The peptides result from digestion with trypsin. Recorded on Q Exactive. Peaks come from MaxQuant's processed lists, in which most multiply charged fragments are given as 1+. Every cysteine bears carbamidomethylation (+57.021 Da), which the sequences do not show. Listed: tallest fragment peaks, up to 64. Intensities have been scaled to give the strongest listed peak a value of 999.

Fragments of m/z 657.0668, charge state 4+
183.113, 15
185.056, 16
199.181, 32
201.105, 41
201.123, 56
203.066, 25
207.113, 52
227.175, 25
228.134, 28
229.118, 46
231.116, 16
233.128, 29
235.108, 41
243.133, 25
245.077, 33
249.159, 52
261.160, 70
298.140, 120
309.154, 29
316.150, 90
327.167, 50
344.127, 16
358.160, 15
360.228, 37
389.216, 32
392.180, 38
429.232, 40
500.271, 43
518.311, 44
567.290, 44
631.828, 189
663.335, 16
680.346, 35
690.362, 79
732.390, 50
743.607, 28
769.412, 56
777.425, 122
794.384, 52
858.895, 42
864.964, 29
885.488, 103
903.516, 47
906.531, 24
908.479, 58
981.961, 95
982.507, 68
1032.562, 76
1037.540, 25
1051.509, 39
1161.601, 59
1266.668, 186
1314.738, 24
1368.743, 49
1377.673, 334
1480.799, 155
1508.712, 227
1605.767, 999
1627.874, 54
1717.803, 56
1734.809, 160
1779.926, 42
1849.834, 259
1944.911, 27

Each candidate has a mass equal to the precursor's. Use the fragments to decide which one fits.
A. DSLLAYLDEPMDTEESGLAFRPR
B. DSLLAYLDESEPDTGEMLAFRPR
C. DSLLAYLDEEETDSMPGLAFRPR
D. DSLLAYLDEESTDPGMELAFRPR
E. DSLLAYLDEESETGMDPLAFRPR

Answer: A (DSLLAYLDEPMDTEESGLAFRPR). Matched b and y ions stand at 15 for A, 9 for B, 9 for C, 9 for D and 9 for E.

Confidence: high
Annotation:
  1605.767 y14+
  1377.673 y12+
  1849.834 y16+
  1508.712 y13+
  631.828 y11++
  1734.809 y15+
  298.140 b3-H2O+
  981.961 y17++
  316.150 b3+
  1032.562 y9+
  1161.601 y10+
  201.123 internal SL
  794.384 y14-H2O++
  207.113 internal AY-CO
  903.516 y8+
  229.118 internal LD
  500.271 b5+
  858.895 y15-H2O++
  235.108 internal AY
  429.232 b4+
  392.180 internal YLD
  245.077 internal DE
  389.216 internal GLAF
  199.181 internal LL-CO
  1944.911 y17-H2O+
  203.066 b2+
  227.175 internal LL
  344.127 internal PMD
  663.335 b6+
  185.056 b2-H2O+
  183.113 internal SL-H2O
  358.160 internal LDE